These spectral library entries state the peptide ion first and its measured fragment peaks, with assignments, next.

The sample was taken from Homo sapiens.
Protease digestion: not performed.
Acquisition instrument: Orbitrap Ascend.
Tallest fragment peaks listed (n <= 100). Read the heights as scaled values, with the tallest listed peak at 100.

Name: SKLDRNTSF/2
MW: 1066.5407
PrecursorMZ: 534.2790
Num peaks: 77
110.071 14
120.081 5 Imm-F
129.102 34
136.076 5
136.087 2
165.055 2
166.087 5 y1
171.113 1
181.109 7
182.081 5
198.124 3 b2-H2O
199.108 2 b2-NH3
209.104 24
211.119 1
216.134 11 b2
221.085 2
240.136 1
248.114 2
253.119 4 y2
261.228 1
270.182 1
293.114 3
311.209 2 b3-H2O
329.219 4 b3
369.686 1
394.226 2
399.218 2 b7-H2O²⁺
422.217 1
425.215 1
429.227 1
429.725 2
437.741 3
443.723 2
444.246 2 b4
452.728 2
476.278 2
477.250 2
483.293 2
495.755 1
502.766 1
511.275 1
516.767 1
517.257 1
525.258 2
525.772 6
617.341 1
624.310 5 y5
643.320 3
687.341 2
695.345 1
705.355 2
715.403 1
739.338 21 y6
740.425 1
754.362 1
771.387 5
774.338 2
787.443 1 a7
797.425 2 b7-H2O
808.404 1
815.438 5 b7
825.417 2
834.413 2 y7-H2O
840.413 2
852.422 75 y7
858.412 44
866.447 1
867.280 1
884.462 13 b8-H2O
887.427 4
902.472 15 b8
910.429 5
920.481 7
929.448 30
980.518 11 y8
1048.494 15
1067.547 100 precursor
Confidence: 99%

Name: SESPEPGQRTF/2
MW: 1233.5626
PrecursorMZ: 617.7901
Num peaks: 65
110.071 2
112.050 1
118.122 2
120.081 2 Imm-F
122.081 2
126.055 2
129.102 2
136.062 2
136.076 5
152.057 2
154.050 1
157.098 3 int. SP-CO
163.507 1
165.055 2
166.087 2 y1
169.097 1
171.077 2
173.129 1
177.935 1
182.081 3
184.073 2
185.092 4 int. SP
189.087 9 a2
199.072 2 b2-H2O
199.108 5 int. PE-CO
209.091 1 int. PE-H2O
216.098 8
217.082 14 b2
226.083 3
226.120 1
227.103 11 int. PE
229.118 1
238.118 1
243.134 3
244.093 10
247.106 2
258.108 2
286.103 2 b3-H2O
286.139 1
293.113 3
296.124 4 int. ESP-H2O
298.466 2
304.114 6 b3
314.134 7 int. ESP
343.162 3
353.188 10 y6²⁺
384.271 2
423.236 2 y3
498.183 2
500.746 2 y9-H2O²⁺
509.753 15 y9²⁺
512.203 2 b5-H2O
530.210 4 b5
558.303 2
599.772 2
608.314 4 y5
705.293 3
705.367 100 y6
710.307 5
810.380 2
834.410 7 y7
891.383 11
931.464 72 y8
990.453 10
1018.495 19 y9
Confidence: 99%

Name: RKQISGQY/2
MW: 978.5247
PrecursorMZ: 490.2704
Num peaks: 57
129.103 1
136.076 8 Imm-Y
145.061 2
165.055 5
169.061 2
182.082 8 y1
186.088 2
247.108 2
249.680 1
253.086 1
273.120 2 int. SGQ
285.204 1 b2
292.130 4 y2-H2O
293.114 9 y2-NH3
310.141 2 y2
321.707 1
350.135 4 y3-NH3
368.709 1
371.241 1
390.728 2 b7-H2O²⁺
413.263 3 b3
437.169 1 y4-NH3
467.761 1
480.770 1
481.266 3 precursor-H2O²⁺
498.352 8 a4
524.295 2
526.347 9 b4
581.318 1
585.381 2 a5
595.368 3 b5-H2O
613.379 8 b5
627.397 2
642.407 2 a6
650.340 4
666.404 1
668.348 9
670.400 11 b6
685.374 6
687.427 17
691.324 2
726.463 2
753.437 13
763.421 5
770.462 10 a7
781.431 9 b7-NH3
798.460 30 b7
799.450 1
816.469 9
822.361 1
836.467 1
914.544 8
916.493 4
933.511 5
944.498 4
962.506 33
979.532 100 precursor
Confidence: 99%

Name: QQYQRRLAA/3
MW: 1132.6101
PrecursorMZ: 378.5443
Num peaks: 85
110.072 1
112.087 1 Imm-R-NH3
119.049 2
120.081 2
123.044 1
128.082 3
128.107 1
129.066 7
132.102 2
136.076 23 Imm-Y
147.044 1
161.093 3 y2
165.055 5
173.129 28
182.081 6
195.076 2
201.124 1
211.119 3
212.103 4
223.072 2
239.114 3 b2-H2O
240.099 5 b2-NH3
247.109 3
257.197 7
272.153 1
281.485 2
290.187 1
296.183 2
305.528 2
309.207 2
314.529 2
320.203 4
322.205 2
325.879 9
357.899 3
358.140 4
363.574 4
413.211 7
447.252 4
488.315 17
502.312 4
502.784 4
511.298 17
569.353 2 y5-NH3
586.379 5 y5
587.305 1
640.389 2
672.396 5
680.383 1
686.442 4
687.326 1 b5-NH3
697.407 4 y6-NH3
698.339 1
700.390 1
714.438 23 y6
769.480 18
785.511 6
806.463 18
811.429 1
826.400 24
833.478 7
843.419 10 b6-NH3
868.479 3
868.548 68
877.501 79 y7
906.582 7
911.488 15
917.496 9
932.546 27
938.482 14
971.510 9
973.534 11 b7
982.524 16
988.534 53 y8-NH3
999.548 12
1005.558 23 y8
1010.524 12
1027.547 14 b8-NH3
1044.570 64 b8
1045.553 13
1068.664 5
1098.569 16
1115.607 100
1116.590 36
1132.670 6
Confidence: 99%

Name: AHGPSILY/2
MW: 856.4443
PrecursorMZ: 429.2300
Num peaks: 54
110.072 2 Imm-H
119.049 2
120.081 4
123.044 2
129.102 3
132.102 2
133.086 5
136.076 14 Imm-Y
147.045 2
149.045 20
165.055 11
173.129 3
182.081 12 y1
184.074 9
192.077 2
199.181 2
203.140 2
208.954 2
209.012 1
209.104 3 b2
225.044 4
227.176 1
229.155 3
266.125 2 b3
295.166 2 y2
324.987 8
326.967 1
341.018 100
342.997 4
353.217 1
359.029 51
369.278 1
373.046 1
411.149 3
411.198 2
411.259 1 int. PSIL
411.298 10
432.201 2 b5-H2O
450.211 2 b5
501.315 1
517.288 2
535.301 5 a6
543.362 2
545.283 11 b6-H2O
563.294 19 b6
628.305 5
642.431 2
648.383 2 a7
657.408 2
658.364 3 b7-H2O
672.407 1
676.380 9 b7
727.375 1
739.555 2
Confidence: 99%